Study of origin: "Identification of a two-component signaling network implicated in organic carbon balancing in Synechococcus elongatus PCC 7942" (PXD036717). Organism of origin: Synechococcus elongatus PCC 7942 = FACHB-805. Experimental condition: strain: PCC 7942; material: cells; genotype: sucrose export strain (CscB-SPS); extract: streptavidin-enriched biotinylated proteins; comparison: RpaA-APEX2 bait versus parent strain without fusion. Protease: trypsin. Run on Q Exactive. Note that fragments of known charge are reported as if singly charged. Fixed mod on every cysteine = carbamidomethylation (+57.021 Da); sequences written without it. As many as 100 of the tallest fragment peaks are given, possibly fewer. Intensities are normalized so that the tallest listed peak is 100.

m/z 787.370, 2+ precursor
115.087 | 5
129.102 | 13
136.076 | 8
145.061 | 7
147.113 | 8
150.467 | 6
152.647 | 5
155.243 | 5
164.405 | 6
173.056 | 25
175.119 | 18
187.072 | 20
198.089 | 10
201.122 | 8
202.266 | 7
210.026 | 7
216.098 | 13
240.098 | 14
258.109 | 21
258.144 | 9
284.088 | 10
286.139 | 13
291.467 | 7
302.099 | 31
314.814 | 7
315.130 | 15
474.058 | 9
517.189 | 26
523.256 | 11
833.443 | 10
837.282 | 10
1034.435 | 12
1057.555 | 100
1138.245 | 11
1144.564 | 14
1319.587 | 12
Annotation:
y1 +K	147.113
y10	1057.555
b2 +DG	173.056
b3 +E	302.099
b5 +QS	517.189
y1-18	129.102
y2-18	258.144
b3-18	284.088
a2	145.061
internal GE	187.072
internal QS-18	198.089
internal SL	201.122
internal QS	216.098
internal EQ-18	240.098
internal EQ	258.109
internal GEQ	315.130
Top candidate: DGEQSPGASLNLEEK [0.90]
PTMs: none
Elemental formula: C64H104N18O28
Monoisotopic mass: 1572.7267 Da